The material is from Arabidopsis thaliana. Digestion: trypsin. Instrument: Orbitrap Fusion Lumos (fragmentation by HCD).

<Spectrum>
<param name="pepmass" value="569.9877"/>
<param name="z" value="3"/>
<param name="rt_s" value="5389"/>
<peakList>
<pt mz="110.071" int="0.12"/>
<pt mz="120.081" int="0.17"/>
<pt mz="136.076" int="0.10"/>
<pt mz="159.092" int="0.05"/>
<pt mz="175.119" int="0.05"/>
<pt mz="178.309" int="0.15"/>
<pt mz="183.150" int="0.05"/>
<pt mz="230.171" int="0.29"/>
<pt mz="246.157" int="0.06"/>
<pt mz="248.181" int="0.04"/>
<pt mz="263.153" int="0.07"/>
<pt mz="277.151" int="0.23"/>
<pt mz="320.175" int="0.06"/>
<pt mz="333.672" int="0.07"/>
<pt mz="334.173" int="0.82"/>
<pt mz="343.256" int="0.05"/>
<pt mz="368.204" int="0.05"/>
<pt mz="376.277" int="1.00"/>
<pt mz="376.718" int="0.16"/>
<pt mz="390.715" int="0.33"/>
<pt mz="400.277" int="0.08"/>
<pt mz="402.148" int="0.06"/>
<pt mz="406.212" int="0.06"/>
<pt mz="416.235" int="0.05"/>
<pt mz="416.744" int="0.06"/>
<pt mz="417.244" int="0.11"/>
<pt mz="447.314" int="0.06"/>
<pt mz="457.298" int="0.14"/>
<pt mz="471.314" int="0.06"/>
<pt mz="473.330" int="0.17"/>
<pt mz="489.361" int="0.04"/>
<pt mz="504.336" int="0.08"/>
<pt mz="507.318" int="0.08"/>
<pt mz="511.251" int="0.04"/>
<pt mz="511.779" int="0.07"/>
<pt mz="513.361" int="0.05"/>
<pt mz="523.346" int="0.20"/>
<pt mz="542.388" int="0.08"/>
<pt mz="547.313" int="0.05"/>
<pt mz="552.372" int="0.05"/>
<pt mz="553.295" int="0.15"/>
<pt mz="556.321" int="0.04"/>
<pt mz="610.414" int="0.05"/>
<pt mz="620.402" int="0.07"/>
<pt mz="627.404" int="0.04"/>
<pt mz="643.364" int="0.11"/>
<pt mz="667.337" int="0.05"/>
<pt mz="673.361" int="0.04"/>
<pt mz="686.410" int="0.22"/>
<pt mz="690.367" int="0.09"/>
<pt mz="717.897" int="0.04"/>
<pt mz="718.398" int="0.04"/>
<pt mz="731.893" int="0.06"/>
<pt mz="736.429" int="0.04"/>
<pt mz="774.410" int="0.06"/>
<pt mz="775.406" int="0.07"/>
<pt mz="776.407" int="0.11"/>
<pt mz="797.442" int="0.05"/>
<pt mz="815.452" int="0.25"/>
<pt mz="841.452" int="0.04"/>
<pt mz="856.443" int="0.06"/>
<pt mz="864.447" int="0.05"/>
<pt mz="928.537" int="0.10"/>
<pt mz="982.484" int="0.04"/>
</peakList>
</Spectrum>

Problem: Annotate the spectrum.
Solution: Imm-H (110.071), Imm-F (120.081), Imm-Y (136.076), intact tag (230.171), b3 2+ (277.151), b4 2+ (334.173), y1 (376.277), b5 2+ (390.715), b2 (416.235), b7 2+ (511.779), y2 (523.346), b3 (553.295), b4 (667.337), y3 (686.410), y4-H2O (797.442), y4 (815.452), y5 (928.537)

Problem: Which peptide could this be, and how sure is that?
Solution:
#1 [+229.1629]-DAHNLLEYFK[+229.1629] (confidence 0.99)

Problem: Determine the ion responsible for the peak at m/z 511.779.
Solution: Ion b7 2+ is the peak at m/z 511.779: the first 7 residues (DAHNLLE), charge 2+.

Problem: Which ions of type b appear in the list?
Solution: b2, b3, b4, b5 and b7.